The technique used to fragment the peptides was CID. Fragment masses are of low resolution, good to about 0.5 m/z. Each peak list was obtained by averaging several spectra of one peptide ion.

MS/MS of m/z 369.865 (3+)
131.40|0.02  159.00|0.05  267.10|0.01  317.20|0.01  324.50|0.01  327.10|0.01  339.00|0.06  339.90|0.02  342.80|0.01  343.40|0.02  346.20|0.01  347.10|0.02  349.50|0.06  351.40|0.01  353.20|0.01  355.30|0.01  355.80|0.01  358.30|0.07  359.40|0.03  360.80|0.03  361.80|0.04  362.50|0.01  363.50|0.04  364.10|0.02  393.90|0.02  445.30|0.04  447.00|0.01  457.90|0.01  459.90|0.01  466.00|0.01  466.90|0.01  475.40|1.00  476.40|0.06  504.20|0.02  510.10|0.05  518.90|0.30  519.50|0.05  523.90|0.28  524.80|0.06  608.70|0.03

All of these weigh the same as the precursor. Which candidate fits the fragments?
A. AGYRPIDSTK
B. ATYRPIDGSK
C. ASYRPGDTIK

Pick C, ASYRPGDTIK. b and y ions matched in the spectrum: 1 for A, 3 for B and 7 for C.

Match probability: 99%
Annotation:
393.90	y7++
475.40	y8++
518.90	y9++
159.00	b2